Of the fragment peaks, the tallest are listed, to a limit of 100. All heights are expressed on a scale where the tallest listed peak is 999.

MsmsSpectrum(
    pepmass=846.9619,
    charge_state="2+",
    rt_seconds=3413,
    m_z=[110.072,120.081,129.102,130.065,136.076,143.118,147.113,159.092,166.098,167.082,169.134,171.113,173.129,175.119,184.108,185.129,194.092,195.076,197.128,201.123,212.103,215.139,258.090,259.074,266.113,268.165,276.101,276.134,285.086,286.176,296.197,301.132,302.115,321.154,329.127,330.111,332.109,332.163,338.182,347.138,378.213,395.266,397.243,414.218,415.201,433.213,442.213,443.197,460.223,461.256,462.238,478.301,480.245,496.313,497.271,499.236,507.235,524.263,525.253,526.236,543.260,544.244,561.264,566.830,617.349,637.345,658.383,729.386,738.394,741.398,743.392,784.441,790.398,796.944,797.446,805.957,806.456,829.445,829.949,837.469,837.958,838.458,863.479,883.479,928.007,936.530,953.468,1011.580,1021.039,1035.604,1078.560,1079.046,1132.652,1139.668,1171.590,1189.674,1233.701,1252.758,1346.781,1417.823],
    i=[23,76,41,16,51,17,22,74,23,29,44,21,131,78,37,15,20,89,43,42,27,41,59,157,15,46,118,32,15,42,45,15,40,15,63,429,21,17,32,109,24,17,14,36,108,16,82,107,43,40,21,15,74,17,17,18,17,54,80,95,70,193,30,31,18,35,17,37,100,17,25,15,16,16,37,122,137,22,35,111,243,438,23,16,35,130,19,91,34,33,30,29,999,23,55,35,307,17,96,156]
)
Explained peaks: 136.076 = Y immonium; 159.092 = W immonium; 169.134 = internal PV-CO; 173.129 = internal VT-CO; 175.119 = y1; 185.129 = internal AL; 197.128 = internal PV; 201.123 = internal VT; 212.103 = b2-CH4SO; 215.139 = internal LT; 258.090 = b2-H2O; 259.074 = b2-NH3; 268.165 = internal ALT-H2O; 276.101 = b2; 286.176 = internal ALT; 296.197 = internal PVV; 321.154 = y2-NH3; 329.127 = b3-H2O; 330.111 = b3-NH3; 332.163 = internal M(ox)AL; 338.182 = y2; 347.138 = b3; 395.266 = internal PVVV; 397.243 = internal TPVV; 433.213 = internal M(ox)ALT; 442.213 = b4-H2O; 443.197 = b4-NH3; 460.223 = b4; 496.313 = internal PVVVT; 497.271 = b5-CH4SO; 507.235 = y3-NH3; 524.263 = y3; 543.260 = b5-H2O; 544.244 = b5-NH3; 566.830 = y9++; 617.349 = y10++; 637.345 = y4; 738.394 = y5; 837.469 = y6; 837.958 = p-H2O++; 838.458 = p-H2O++ iso1; 936.530 = y7; 1035.604 = y8; 1132.652 = y9; 1233.701 = y10; 1346.781 = y11; 1417.823 = y12
Peptide candidates:
1. QM(ox)ALTPVVVTLWYR - 99%
Chemical formula: C79H125N19O20S
Monoisotopic mass: 1691.9069 Da
Error: +1.4 ppm
Species: Homo sapiens
Measured neutral mass: 1691.909 Da
Residues the ladder does not order: Q1-M2

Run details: This one is from Homo sapiens. The data were collected using HCD fragmentation.